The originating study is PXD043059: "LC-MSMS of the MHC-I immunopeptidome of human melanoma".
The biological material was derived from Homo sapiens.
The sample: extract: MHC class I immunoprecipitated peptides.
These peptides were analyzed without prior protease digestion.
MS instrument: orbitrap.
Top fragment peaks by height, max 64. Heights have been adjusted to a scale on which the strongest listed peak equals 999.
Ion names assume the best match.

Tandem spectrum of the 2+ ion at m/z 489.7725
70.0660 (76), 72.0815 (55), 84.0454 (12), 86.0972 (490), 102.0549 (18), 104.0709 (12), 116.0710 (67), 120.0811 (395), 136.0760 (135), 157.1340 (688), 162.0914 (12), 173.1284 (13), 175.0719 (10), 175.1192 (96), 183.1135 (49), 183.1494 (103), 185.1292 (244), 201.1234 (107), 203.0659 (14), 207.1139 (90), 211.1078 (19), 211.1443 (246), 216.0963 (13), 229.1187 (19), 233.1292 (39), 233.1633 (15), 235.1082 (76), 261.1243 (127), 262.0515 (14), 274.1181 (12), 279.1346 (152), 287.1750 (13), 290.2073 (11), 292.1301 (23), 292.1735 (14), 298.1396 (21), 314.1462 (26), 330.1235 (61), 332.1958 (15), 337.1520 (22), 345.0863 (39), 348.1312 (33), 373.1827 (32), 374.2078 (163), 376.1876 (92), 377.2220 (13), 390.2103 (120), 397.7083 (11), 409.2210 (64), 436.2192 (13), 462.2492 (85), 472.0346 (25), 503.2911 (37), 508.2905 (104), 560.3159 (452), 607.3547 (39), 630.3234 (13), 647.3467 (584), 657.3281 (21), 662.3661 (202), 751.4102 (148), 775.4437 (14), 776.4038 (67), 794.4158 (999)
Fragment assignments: 175.1192 is y1 +R; 390.2103 is y3 +SQ; 503.2911 is y4 +I; 560.3159 is y5 +G; 647.3467 is y6 +S; 794.4158 is y7 +F; 397.7083 is y7++; 185.1292 is b2 +AI; 332.1958 is b3 +F; 373.1827 is y3-NH3; 630.3234 is y6-NH3; 776.4038 is y7-H2O; 157.1340 is a2; 173.1284 is internal IS-CO; 183.1135 is internal IS-H2O; 201.1234 is internal IS; 207.1139 is internal FS-CO; 216.0963 is internal SQ; 235.1082 is internal FS; 274.1181 is internal FSG-H2O; 292.1301 is internal FSG; 84.0454 is imm. Q-NH3; 86.0972 is imm. L/I; 120.0811 is imm. F
Match: AIFSGISQR (firm)
Molecular formula: C43H71N13O13 | Error: +1.0 ppm | Share of listed intensity explained: 66% | Bonds covered: 6 of 8 | Measured neutral mass: 977.530 Da | Order not fixed by the main ion series: A1-I2, S7-Q8